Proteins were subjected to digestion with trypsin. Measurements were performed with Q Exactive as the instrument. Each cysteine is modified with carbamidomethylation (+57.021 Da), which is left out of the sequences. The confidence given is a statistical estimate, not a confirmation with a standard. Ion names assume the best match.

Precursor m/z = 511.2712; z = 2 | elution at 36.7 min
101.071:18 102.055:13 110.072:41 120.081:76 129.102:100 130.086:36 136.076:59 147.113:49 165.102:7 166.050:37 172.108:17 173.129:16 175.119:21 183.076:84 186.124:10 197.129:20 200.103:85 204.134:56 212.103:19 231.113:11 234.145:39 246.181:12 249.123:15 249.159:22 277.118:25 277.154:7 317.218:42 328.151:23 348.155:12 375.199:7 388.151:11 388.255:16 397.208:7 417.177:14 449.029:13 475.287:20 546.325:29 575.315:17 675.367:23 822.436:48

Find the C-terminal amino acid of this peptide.
K (lysine).

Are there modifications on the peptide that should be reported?
None.

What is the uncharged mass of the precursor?
1020.528 Da, i.e. (m/z − 1.00728) × 2.

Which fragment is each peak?
147.113	y1
204.134	y2
317.218	y3
388.255	y4
475.287	y5
546.325	y6
675.367	y7
822.436	y8
200.103	b2
129.102	y1-H2O
130.086	y1-NH3
186.124	y2-H2O
183.076	b2-NH3
172.108	a2
249.123	FE-CO internal
277.118	FE internal
348.155	FEA internal
101.071	imm. Q
102.055	imm. E
120.081	imm. F

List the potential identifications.
AQFEASALGK - 99%

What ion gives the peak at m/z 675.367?
Ion: y7. m/z: 675.367. Corresponds to the last 7 residues (EASALGK), charge 1+.

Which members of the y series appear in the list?
y1, y2, y3, y4, y5, y6, y7 and y8.

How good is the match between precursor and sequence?
Expected m/z 511.2693; deviation +3.8 ppm.